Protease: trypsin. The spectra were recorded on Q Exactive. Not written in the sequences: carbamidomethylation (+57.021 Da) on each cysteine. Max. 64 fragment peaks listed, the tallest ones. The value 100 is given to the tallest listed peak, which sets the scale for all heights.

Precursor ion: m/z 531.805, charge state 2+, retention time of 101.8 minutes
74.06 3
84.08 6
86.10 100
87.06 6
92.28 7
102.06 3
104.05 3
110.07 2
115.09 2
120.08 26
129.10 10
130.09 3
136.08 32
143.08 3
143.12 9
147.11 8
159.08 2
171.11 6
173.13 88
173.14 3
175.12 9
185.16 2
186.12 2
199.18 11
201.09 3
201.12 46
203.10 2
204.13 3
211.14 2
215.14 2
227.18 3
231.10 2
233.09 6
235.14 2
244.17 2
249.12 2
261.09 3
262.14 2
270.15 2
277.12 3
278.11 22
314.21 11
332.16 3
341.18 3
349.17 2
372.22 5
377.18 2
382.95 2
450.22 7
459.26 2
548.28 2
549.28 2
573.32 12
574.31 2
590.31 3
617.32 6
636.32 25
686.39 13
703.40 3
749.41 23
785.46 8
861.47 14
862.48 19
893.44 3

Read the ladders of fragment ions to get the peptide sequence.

For precursor m/z 531.805 and charge 2+: neutral mass 1061.595 Da.

The y series is read from the C-terminus and starts from water plus a proton (19.018):
y1 147.11: +128.09 = K
y2 262.14: +115.03 = D
y3 349.17: +87.03 = S
y4 450.22: +101.05 = T
y5 549.28: +99.06 = V
y6 636.32: +87.04 = S
y7 749.41: +113.09 = L/I
y8 862.48: +113.07 = L/I
Last y ion to whole peptide (MH+): 200.12 = a gap consistent with L/I + S, or T + V

Start at 1.007 (a proton) and follow the b series from the N-terminus:
b2 201.12: +200.11 = a gap consistent with L/I + S, or T + V
b3 314.21: +113.09 = L/I

Together the steps give (200.11 Da)LLSVTSDK, with each open stretch written as its mass. Read L as L or I.

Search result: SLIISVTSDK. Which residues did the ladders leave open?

- SL: calculated 200.116, observed 200.11
Total: 1061.597 Da calculated, 1061.595 Da from the precursor.

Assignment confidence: 99%
Interpreted peaks: 74.06 (imm(T)), 84.08 (imm(K-NH3)), 86.10 (imm(L/I)), 129.10 (y1-H2O), 130.09 (y1-NH3), 147.11 (y1), 173.13 (a2), 199.18 (LI-CO internal), 201.12 (b2), 227.18 (LI internal), 262.14 (y2), 314.21 (b3), 349.17 (y3), 450.22 (y4), 549.28 (y5), 636.32 (y6), 749.41 (y7), 862.48 (y8)